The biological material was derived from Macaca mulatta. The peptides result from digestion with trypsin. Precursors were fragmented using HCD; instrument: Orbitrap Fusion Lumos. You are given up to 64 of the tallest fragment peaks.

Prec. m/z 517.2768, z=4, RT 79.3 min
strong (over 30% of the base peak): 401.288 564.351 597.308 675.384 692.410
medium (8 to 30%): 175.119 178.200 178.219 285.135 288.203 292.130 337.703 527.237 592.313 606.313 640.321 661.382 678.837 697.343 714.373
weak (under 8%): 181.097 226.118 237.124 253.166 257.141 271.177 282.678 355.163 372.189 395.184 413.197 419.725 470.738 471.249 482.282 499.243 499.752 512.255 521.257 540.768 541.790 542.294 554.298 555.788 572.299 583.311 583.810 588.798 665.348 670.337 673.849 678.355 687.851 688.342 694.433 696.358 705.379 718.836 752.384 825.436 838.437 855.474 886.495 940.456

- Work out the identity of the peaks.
  175.119 y(1) +R
288.203 y(2) +I
401.288 y(3) +L
564.351 y(4) +Y
282.678 y(4)^2+
692.410 y(5) +Q
855.474 y(6) +Y
285.135 b(2) +HF
413.197 b(3) +Q
527.237 b(4) +N
640.321 b(5) +L
697.343 b(6) +G
825.436 b(7) +K
940.456 b(8) +D
470.738 b(8)^2+
499.243 b(9)^2+ +G
555.788 b(10)^2+ +L
606.313 b(11)^2+ +T
687.851 b(12)^2+ +Y
271.177 y(2)-NH3
675.384 y(5)-NH3
419.725 y(6)-NH3^2+
705.379 y(12)-NH3^2+
395.184 b(3)-H2O
597.308 b(11)-H2O^2+
678.837 b(12)-H2O^2+
257.141 a(2)
292.130 int. YQ

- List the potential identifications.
  HFQNLGKDGLTYQYLIR (confidence 0.99)

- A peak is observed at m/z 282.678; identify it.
  What appears at m/z 282.678 is y(4)^2+, namely the last 4 residues (YLIR), charge 2+.

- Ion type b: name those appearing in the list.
  b2, b3, b4, b5, b6, b7, b8, b9, b10, b11 and b12.